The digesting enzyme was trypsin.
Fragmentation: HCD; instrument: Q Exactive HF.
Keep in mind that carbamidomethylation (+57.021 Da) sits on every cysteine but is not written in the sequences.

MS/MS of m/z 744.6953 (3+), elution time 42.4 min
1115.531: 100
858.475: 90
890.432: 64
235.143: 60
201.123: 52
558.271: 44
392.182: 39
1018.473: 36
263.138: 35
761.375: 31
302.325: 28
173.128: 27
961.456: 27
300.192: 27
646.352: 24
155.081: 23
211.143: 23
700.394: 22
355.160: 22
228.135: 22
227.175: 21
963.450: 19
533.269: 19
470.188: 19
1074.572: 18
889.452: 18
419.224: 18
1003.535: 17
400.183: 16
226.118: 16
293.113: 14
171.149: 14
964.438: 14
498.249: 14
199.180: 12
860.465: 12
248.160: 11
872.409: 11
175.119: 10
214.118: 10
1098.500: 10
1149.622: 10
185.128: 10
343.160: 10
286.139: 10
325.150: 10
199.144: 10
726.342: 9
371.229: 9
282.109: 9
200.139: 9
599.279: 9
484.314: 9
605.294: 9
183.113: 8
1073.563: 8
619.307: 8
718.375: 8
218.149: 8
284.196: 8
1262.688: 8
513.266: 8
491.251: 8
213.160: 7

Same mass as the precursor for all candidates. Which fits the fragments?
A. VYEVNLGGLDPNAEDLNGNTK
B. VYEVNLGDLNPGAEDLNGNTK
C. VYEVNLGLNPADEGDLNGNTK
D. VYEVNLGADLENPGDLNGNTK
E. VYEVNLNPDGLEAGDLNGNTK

Pick B, VYEVNLGDLNPGAEDLNGNTK. Looking at matched b and y ions, we get 12 for A, 15 for B, 10 for C, 11 for D and 12 for E.

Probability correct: 99%
Fragment annotation: 155.081 int(PG) | 200.139 int(NL-CO) | 214.118 int(VN) | 226.118 int(PGA) | 228.135 int(NL) | 235.143 a2+ | 248.160 y2+ | 263.138 b2+ | 286.139 int(LGD) | 293.113 int(YE) | 325.150 int(EVN-H2O) | 343.160 int(EVN) | 355.160 int(PGAE) | 392.182 b3+ | 400.183 int(NLGD) | 419.224 y4+ | 470.188 int(PGAED) | 491.251 b4+ | 533.269 y5+ | 558.271 y11++ | 605.294 b5+ | 646.352 y6+ | 718.375 b6+ | 761.375 y7+ | 872.409 b8-H2O+ | 890.432 b8+ | 961.456 y9+ | 1018.473 y10+ | 1098.500 y11-NH3+ | 1115.531 y11+